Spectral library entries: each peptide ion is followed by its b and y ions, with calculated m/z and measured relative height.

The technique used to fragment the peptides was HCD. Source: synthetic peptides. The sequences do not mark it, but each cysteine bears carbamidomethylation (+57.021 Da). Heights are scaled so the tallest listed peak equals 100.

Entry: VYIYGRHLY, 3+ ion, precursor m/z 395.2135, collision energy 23
m/z 182.081, y 5, ion y1
m/z 263.139, y 9, ion b2
m/z 295.165, y 4, ion y2
m/z 323.177, y 1, ion y5++
m/z 376.223, y 1, ion b3
m/z 404.709, y 18, ion y6++
m/z 432.224, y 1, ion y3
m/z 445.238, y 3, ion b7++
m/z 461.251, y 86, ion y7++
m/z 501.780, y 1, ion b8++
m/z 542.782, y 100, ion y8++
m/z 645.347, y 14, ion y5
m/z 752.409, y 1, ion b6
m/z 808.410, y 31, ion y6
m/z 889.468, y 1, ion b7
m/z 921.494, y 2, ion y7

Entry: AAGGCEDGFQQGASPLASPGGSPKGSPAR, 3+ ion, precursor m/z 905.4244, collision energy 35
m/z 143.081, y 6, ion b2
m/z 175.119, y 15, ion y1
m/z 200.103, y 6, ion b3
m/z 257.124, y 11, ion b4
m/z 343.209, y 8, ion y3
m/z 400.225, y 4, ion y8++
m/z 457.246, y 6, ion y10++
m/z 487.262, y 18, ion y5
m/z 505.773, y 63, ion y11++
m/z 546.198, y 5, ion b6
m/z 549.289, y 26, ion y12++
m/z 584.807, y 10, ion y13++
m/z 689.875, y 26, ion y15++
m/z 712.410, y 32, ion y7
m/z 733.392, y 7, ion y16++
m/z 797.421, y 6, ion y18++
m/z 799.442, y 7, ion y8
m/z 856.464, y 8, ion y9
m/z 865.315, y 7, ion b9
m/z 913.485, y 16, ion y10
m/z 1010.538, y 100, ion y11
m/z 1097.570, y 45, ion y12
m/z 1168.607, y 29, ion y13
m/z 1281.691, y 7, ion y14
m/z 1378.744, y 32, ion y15
m/z 1465.776, y 9, ion y16
m/z 1593.834, y 6, ion y18

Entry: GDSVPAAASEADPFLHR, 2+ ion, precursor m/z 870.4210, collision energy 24
m/z 175.119, y 2, ion y1
m/z 260.088, y 7, ion b3
m/z 312.178, y 3, ion y2
m/z 359.156, y 4, ion b4
m/z 425.262, y 1, ion y3
m/z 527.246, y 2, ion b6
m/z 598.283, y 4, ion b7
m/z 607.302, y 2, ion y11++
m/z 642.820, y 1, ion y12++
m/z 669.320, y 2, ion b8
m/z 669.383, y 19, ion y5
m/z 691.347, y 100, ion y13++
m/z 740.881, y 4, ion y14++
m/z 756.352, y 1, ion b9
m/z 784.397, y 9, ion y15++
m/z 784.410, y 9, ion y6
m/z 855.447, y 5, ion y7
m/z 885.395, y 1, ion b10
m/z 956.432, y 1, ion b11
m/z 984.490, y 4, ion y8
m/z 1071.522, y 10, ion y9
m/z 1142.559, y 12, ion y10
m/z 1213.596, y 5, ion y11
m/z 1284.633, y 4, ion y12
m/z 1315.580, y 1, ion b14
m/z 1381.686, y 42, ion y13
m/z 1428.664, y 1, ion b15
m/z 1565.723, y 2, ion b16

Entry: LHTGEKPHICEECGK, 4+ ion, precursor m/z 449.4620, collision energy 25
m/z 147.113, y 11, ion y1
m/z 204.134, y 7, ion y2
m/z 251.150, y 27, ion b2
m/z 300.828, y 3, ion b8+++
m/z 338.522, y 2, ion b9+++
m/z 352.198, y 5, ion b3
m/z 364.165, y 19, ion y3
m/z 391.644, y 7, ion y6++
m/z 391.866, y 6, ion b10+++
m/z 409.219, y 3, ion b4
m/z 419.862, y 3, ion y10+++
m/z 448.186, y 20, ion y7++
m/z 450.738, y 35, ion b8++
m/z 477.894, y 7, ion b12+++
m/z 493.208, y 13, ion y4
m/z 507.280, y 4, ion b9++
m/z 515.566, y 36, ion y13+++
m/z 538.262, y 11, ion b5
m/z 550.245, y 3, ion b14+++
m/z 561.252, y 100, ion y14+++
m/z 565.242, y 44, ion y9++
m/z 587.295, y 5, ion b10++
m/z 622.250, y 14, ion y5
m/z 629.289, y 6, ion y10++
m/z 651.817, y 9, ion b11++
m/z 716.338, y 6, ion b12++
m/z 722.321, y 6, ion y12++
m/z 772.845, y 4, ion y13++
m/z 782.281, y 19, ion y6
m/z 895.365, y 3, ion y7

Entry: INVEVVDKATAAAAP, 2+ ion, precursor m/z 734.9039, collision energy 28
m/z 116.071, y 100, ion y1
m/z 187.108, y 50, ion y2
m/z 228.134, y 53, ion b2
m/z 327.203, y 26, ion b3
m/z 456.245, y 29, ion b4
m/z 535.298, y 8, ion b10++
m/z 555.314, y 36, ion b5
m/z 570.817, y 27, ion b11++
m/z 606.335, y 50, ion b12++
m/z 641.854, y 28, ion b13++
m/z 654.382, y 24, ion b6
m/z 968.541, y 8, ion b9
m/z 1282.700, y 30, ion b13